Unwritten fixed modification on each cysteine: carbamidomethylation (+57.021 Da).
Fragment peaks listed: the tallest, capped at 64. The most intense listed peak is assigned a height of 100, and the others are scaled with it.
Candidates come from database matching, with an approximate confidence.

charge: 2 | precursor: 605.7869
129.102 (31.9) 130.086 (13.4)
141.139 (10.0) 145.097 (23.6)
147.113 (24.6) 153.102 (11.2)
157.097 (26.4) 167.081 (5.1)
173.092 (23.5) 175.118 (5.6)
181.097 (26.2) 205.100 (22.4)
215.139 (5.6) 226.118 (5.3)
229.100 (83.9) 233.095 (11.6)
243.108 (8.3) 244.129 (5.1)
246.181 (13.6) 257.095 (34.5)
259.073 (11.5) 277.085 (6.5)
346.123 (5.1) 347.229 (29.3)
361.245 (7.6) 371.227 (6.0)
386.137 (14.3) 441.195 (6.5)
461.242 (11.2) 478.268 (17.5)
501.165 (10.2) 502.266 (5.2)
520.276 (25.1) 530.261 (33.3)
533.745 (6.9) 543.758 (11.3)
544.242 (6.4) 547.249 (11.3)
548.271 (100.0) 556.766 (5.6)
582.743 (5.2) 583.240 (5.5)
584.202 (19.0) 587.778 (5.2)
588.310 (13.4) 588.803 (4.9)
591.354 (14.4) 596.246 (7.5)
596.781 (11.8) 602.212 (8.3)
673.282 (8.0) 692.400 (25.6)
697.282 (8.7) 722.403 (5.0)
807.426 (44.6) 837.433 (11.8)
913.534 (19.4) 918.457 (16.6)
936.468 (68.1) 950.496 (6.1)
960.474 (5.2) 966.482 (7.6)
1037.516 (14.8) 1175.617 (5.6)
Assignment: [Acetyl]-TMEDTLMTVK (0.99)
Chemical formula: C50H87N11O19S2 | Monoisotopic mass: 1209.5621 Da | Mass error: -2.4 ppm | Source protein: Arfaptin-2 (ARFIP2, P53365) | Order taken from the database: T1-M2
Assignments: [(129.102, "y1-H2O"), (130.086, "y1-NH3"), (147.113, "y1"), (246.181, "y2"), (257.095, "b2-H2O"), (346.123, "internal EDT"), (347.229, "y3"), (386.137, "b3-H2O"), (461.242, "y4-NH3"), (478.268, "y4"), (501.165, "b4-H2O"), (591.354, "y5"), (596.781, "precursor-H2O++"), (602.212, "b5-H2O"), (692.400, "y6"), (807.426, "y7"), (918.457, "y8-H2O"), (936.468, "y8")]

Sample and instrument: Source species: Homo sapiens. The proteins were cleaved with trypsin. Ion dissociation was performed by HCD.